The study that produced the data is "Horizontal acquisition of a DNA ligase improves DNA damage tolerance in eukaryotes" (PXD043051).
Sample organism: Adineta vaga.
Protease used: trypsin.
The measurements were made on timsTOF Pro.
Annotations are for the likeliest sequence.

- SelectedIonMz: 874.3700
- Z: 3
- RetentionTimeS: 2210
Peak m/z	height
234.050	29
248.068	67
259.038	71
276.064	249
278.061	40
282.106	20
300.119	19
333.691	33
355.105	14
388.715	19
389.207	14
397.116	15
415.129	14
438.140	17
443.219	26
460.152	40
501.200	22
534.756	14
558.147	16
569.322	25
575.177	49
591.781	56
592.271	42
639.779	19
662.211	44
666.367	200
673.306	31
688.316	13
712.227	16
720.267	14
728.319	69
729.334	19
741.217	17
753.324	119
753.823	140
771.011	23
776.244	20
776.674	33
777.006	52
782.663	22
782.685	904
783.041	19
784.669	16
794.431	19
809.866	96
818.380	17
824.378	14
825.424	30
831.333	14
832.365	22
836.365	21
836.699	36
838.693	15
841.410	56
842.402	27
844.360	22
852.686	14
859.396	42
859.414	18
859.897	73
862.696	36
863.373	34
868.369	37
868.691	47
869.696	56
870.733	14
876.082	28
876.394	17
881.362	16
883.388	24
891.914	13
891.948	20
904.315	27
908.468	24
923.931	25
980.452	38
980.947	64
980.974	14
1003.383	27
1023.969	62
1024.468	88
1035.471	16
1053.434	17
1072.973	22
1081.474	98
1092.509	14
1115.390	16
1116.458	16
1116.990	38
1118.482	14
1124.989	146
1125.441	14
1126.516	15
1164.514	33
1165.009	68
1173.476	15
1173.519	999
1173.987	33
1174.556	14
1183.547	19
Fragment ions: 569.322 (y5), 666.367 (y6 +P), 333.691 (y6++), 794.431 (y7 +Q), 908.468 (y8 +N), 534.756 (y9++ +C[+57.0215]), 591.781 (y10++ +N), 673.306 (y11++ +Y), 753.324 (y12++ +C[+57.0215]), 809.866 (y13++ +I), 859.396 (y14++ +V), 980.452 (y16++ +NQ), 1023.969 (y17++ +S), 1081.474 (y18++ +D), 1124.989 (y19++ +S), 1173.519 (y20++ +P), 782.685 (y20+++), 276.064 (b2 +DC[+57.0215]), 460.152 (b4 +PS), 575.177 (b5 +D), 662.211 (b6 +S), 776.244 (b7 +N), 904.315 (b8 +Q), 1003.383 (b9 +V), 1116.458 (b10 +I), 388.715 (y7-H2O++), 389.207 (y7-NH3++), 1164.514 (y10-H2O), 1072.973 (y18-NH3++), 1165.009 (y20-NH3++), 355.105 (b3-H2O), 248.068 (a2), 868.369 (prec-H2O+++), 868.691 (prec-NH3+++), 300.119 (internal PSD), 753.823 (y12++ M+1), 859.897 (y14++ M+1), 980.947 (y16++ M+1), 1024.468 (y17++ M+1)
Putative IDs:
1. DC[+57.0215]PSDSNQVIC[+57.0215]YNC[+57.0215]NQPGHISR	near certain, 99%
Modifications: carbamidomethylation on C2, carbamidomethylation on C11 and carbamidomethylation on C14 | Matched intensity: 74% | Cleavages seen: 16 of 21 | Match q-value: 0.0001 | Observed mass: 2620.088 Da | Residues the ladder does not order: D1-C2, G18-R22